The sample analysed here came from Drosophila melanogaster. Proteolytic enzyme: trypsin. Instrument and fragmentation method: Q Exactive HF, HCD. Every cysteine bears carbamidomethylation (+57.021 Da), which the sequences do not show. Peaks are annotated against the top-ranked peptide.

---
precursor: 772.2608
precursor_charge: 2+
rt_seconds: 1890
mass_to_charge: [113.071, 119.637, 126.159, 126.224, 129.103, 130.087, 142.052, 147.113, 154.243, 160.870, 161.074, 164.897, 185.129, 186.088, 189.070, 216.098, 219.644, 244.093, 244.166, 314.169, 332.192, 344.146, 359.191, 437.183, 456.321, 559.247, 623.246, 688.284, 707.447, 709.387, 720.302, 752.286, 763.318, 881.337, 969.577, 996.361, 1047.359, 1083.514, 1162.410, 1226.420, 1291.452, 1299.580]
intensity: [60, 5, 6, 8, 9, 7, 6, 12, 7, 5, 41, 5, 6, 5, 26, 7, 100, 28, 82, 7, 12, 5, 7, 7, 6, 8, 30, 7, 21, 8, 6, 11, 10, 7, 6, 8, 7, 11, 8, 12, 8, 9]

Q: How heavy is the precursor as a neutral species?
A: By the relation M = (m/z − 1.00728) × 2, M is 1542.507 Da.

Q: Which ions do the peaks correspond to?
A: 161.074 -> a2 | 189.070 -> b2 | 437.183 -> y3 | 559.247 -> y5-CH4SO | 623.246 -> y5 | 752.286 -> y6 | 881.337 -> y7 | 996.361 -> y8 | 1162.410 -> y10-CH4SO | 1226.420 -> y10 | 1291.452 -> y11-CH4SO

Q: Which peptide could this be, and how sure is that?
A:
  GMEDDDEEGEM(ox)RD - confident, 99%

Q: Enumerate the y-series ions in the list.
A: y3, y5, y6, y7, y8 and y10.

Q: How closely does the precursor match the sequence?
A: The error is -1.0 ppm relative to the theoretical m/z of 772.2616.